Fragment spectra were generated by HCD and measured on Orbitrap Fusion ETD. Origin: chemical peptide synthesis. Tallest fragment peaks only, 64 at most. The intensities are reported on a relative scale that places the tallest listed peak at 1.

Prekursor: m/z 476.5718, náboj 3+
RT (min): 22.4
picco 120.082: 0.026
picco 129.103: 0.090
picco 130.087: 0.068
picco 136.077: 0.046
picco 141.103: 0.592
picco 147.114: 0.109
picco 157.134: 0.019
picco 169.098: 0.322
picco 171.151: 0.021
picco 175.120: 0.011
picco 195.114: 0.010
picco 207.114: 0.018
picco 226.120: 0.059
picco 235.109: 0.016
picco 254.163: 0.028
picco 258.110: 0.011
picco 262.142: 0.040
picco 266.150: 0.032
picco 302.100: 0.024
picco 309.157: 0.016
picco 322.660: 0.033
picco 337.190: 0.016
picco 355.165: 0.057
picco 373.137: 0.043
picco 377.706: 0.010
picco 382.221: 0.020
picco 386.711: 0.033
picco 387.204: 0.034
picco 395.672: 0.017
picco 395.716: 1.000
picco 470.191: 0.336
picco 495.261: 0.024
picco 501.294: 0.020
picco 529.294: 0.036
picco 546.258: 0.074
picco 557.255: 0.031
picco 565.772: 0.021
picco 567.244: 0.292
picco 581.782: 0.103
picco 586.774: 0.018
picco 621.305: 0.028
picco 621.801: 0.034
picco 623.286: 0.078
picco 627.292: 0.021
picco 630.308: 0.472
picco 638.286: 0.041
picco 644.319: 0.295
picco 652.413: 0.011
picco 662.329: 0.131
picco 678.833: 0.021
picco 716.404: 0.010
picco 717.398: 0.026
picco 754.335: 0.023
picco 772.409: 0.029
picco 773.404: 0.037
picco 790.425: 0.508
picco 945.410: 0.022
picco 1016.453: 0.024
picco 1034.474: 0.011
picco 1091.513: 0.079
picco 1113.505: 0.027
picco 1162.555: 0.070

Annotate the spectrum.
395.716,y6²⁺
141.103,a2
790.425,y6
630.308,y11²⁺
470.191,int. PAGED
169.098,b2
644.319,int. PRQFD
567.244,int. PPAGED
147.114,y1
581.782,y10²⁺
129.103,y1-H2O
1091.513,y9
546.258,y9²⁺
1162.555,y10
130.087,y1-NH3
226.120,int. PAG
355.165,int. PAGE
373.137,int. AGED
638.286,b7
262.142,y2
773.404,y6-NH3
529.294,int. PRQF
621.801,y11-NH3²⁺
387.204,y6-NH3²⁺
386.711,y6-H2O²⁺
266.150,b3
772.409,y6-H2O
254.163,int. PR
621.305,y11-H2O²⁺
120.082,immonium F
302.100,int. GED
678.833,y12²⁺
382.221,int. PRQ
337.190,b4
258.110,int. AGE
195.114,int. PP

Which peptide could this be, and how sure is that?
APPAGEDPRQFDK [99%]

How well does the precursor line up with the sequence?
Taking 476.5686 as the calculated m/z, the error equals +6.6 ppm.

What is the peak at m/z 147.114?
The m/z 147.114 peak is y1, meaning the last residue (K), charge 1+.